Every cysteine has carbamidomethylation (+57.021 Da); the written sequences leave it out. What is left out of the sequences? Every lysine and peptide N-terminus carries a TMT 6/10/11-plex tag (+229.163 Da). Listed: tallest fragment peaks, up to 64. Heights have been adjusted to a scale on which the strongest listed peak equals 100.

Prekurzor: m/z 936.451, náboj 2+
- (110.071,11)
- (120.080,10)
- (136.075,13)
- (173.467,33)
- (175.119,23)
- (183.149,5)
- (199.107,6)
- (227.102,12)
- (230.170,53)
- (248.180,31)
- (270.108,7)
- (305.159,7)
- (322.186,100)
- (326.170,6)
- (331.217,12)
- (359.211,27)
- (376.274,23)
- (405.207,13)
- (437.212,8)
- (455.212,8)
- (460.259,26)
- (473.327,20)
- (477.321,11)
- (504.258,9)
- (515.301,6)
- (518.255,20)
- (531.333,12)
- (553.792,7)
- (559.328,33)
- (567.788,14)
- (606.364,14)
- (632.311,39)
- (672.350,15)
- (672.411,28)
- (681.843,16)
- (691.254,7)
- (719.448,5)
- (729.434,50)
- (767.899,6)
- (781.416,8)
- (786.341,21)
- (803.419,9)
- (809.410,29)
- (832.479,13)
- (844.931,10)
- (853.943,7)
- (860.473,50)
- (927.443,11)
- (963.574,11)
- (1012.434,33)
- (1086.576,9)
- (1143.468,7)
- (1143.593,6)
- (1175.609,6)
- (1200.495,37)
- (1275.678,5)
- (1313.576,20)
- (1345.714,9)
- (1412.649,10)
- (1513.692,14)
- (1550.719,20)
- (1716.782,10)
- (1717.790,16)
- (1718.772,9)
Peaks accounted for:
* 120.080 = Imm-F
* 136.075 = Imm-Y
* 175.119 = y1
* 199.107 = PE-28 internal
* 227.102 = PE internal
* 230.170 = tag ion
* 305.159 = y2-17
* 322.186 = y2
* 331.217 = a1
* 359.211 = b1
* 437.212 = y3
* 460.259 = b2
* 531.333 = a3
* 559.328 = b3
* 672.411 = b4
* 691.254 = PEGYED internal
* 729.434 = b5
* 786.341 = y6
* 832.479 = a6
* 860.473 = b6
* 927.443 = p-18^2
* 1012.434 = y8
* 1086.576 = b8
* 1143.468 = y9
* 1143.593 = b9
* 1200.495 = y10
* 1313.576 = y11
* 1412.649 = y12
* 1513.692 = y13
* 1550.719 = b12
Putative IDs: {"ETVLGMPEGYEDFR": 0.99}
Mods: only the fixed ones
Calculated monoisotopic mass: 1870.8974 Da
Backbone bonds with an ion: 11 of 13
Source protein: chitinase (CTHT_0017780, G0S2M6)
Position in protein: 1765-1778

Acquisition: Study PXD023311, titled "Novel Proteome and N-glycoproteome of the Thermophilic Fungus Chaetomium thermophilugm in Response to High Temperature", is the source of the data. This one is from Thermochaetoides thermophila. Recorded for this sample: strain: CGMCC 3.17990; material: mycelium; medium: CCM medium; time: 3 days growth; temperature: 30, 50 and 55 °C mixed in one TMT set; fraction: 6. Proteins were cut into peptides with trypsin. Fragmentation was carried out by HCD, with Q Exactive Plus as the instrument.